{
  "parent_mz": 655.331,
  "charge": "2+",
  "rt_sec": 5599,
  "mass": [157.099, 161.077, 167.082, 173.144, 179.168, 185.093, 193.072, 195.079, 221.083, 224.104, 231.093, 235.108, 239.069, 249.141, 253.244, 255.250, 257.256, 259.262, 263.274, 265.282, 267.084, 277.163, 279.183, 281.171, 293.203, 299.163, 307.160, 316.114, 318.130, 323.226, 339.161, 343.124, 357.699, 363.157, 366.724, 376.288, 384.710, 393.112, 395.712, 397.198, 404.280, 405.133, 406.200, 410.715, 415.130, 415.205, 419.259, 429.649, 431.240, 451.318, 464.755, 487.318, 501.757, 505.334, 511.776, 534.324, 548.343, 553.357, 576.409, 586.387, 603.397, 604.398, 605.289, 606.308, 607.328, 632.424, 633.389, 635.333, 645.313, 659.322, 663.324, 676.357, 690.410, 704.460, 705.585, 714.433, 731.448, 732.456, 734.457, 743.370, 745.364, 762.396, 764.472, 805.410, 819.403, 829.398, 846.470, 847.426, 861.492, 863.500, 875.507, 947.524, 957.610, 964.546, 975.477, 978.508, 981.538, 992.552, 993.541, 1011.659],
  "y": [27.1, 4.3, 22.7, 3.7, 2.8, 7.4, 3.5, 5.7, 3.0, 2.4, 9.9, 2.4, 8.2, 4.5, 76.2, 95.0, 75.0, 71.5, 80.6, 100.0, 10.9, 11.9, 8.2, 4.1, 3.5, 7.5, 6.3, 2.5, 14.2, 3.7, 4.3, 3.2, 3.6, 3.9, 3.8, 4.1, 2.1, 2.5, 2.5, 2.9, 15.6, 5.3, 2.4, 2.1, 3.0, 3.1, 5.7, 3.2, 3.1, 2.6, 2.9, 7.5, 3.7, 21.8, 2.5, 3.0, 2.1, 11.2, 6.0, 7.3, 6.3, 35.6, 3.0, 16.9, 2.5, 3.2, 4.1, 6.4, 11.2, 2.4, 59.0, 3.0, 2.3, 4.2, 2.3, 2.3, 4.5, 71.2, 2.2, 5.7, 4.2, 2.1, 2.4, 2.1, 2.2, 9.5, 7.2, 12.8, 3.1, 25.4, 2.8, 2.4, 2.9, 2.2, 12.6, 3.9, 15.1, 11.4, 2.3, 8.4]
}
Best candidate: (+304.21)-VTVQMEPSD
Reliability: 0.98
Mods: a TMTpro tag on the N-terminus; Molecular formula: C49[13C]7H93N11[15N]2O20S; Backbone bonds with an ion: 6 of 8; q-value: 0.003; Residues whose order the peaks leave open: P7-D9
Annotated peaks:
- 318.13: y3
- 376.29: a1
- 404.28: b1
- 487.32: b2-H2O
- 505.33: b2
- 576.41: a3
- 586.39: b3-H2O
- 604.40: b3
- 704.46: a4
- 714.43: b4-H2O
- 732.46: b4
- 846.47: b5-NH3
- 863.50: b5
- 964.55: a6
- 992.55: b6

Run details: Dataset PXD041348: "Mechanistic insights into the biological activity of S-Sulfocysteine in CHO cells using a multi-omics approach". The origin of the sample is Cricetulus griseus. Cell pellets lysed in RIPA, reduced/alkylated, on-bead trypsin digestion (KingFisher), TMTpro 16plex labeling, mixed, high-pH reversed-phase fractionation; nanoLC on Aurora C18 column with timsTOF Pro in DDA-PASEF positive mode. The proteins were cleaved with trypsin. Spectra were acquired on timsTOF Pro.